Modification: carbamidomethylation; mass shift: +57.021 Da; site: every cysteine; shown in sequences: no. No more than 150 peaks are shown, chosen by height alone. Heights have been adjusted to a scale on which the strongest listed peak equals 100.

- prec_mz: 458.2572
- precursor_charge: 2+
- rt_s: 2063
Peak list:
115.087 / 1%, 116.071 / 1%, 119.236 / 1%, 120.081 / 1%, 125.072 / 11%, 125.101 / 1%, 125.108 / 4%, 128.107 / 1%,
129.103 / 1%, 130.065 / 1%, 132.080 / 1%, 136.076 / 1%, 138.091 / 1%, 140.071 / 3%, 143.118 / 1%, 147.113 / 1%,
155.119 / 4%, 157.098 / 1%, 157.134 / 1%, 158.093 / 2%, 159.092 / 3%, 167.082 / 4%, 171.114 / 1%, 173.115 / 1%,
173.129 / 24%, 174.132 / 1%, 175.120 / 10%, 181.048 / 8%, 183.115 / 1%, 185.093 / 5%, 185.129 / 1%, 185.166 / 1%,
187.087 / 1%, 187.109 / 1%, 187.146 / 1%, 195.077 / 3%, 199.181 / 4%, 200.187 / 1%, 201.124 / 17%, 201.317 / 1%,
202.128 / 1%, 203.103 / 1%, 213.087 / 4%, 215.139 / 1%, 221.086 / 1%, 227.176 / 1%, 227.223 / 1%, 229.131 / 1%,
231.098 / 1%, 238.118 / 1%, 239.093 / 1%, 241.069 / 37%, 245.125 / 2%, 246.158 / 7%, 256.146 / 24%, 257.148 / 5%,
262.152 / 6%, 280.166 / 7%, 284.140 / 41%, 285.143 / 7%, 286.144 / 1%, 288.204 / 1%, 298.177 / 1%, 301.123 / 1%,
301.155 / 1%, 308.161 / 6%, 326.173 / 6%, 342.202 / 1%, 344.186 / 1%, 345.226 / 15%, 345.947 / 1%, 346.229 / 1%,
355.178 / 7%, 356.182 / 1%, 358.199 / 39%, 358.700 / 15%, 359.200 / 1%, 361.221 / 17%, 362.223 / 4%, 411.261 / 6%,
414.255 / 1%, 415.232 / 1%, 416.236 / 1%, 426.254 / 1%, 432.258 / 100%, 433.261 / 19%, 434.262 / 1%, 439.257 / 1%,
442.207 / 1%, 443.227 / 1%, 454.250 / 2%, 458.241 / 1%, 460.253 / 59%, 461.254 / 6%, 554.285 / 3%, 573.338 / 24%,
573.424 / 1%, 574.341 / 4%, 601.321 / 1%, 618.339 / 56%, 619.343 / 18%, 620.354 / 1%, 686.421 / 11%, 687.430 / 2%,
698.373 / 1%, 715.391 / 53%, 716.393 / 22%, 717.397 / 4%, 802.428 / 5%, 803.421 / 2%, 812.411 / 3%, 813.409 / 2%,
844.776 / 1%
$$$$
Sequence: LSPWAVSR
Match confidence: firm
Lower-ranked matches: none
Modified residues: none | Theoretical neutral mass: 914.4974 Da | Mass error: +2.7 ppm | Matched intensity: 66% | Cleavages seen: 7 of 7 | Protein match: Ras-related protein Rab-7L1 (RAB29, O14966) | Protein positions: 129-136 | Observed mass: 914.500 Da
Interpreted peaks:
m/z 175.120: y1
m/z 262.152: y2
m/z 361.221: y3
m/z 432.258: y4
m/z 618.339: y5
m/z 715.391: y6
m/z 358.199: y6^2
m/z 802.428: y7
m/z 201.124: b2
m/z 298.177: b3
m/z 158.093: y1-17
m/z 245.125: y2-17
m/z 415.232: y4-17
m/z 183.115: b2-18
m/z 280.166: b3-18
m/z 173.129: a2
m/z 143.118: int AV-28
m/z 157.098: int SP-28
m/z 167.082: int SP-18
m/z 171.114: int AV
m/z 185.093: int SP
m/z 187.109: int VS
m/z 256.146: int PW-28
m/z 284.140: int PW
m/z 355.178: int PWA
m/z 454.250: int PWAV
m/z 159.092: W immonium
m/z 174.132: a2 M+1
m/z 202.128: b2 M+1
m/z 257.148: int PW-28 M+1
m/z 285.143: int PW M+1
m/z 286.144: int PW M+2
m/z 356.182: int PWA M+1
m/z 358.700: y6^2 M+1
m/z 359.200: y6^2 M+2
m/z 362.223: y3 M+1
m/z 433.261: y4 M+1
m/z 434.262: y4 M+2
m/z 619.343: y5 M+1
m/z 716.393: y6 M+1
m/z 717.397: y6 M+2

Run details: In terms of species, the sample is from Homo sapiens. Peptides were fragmented with HCD.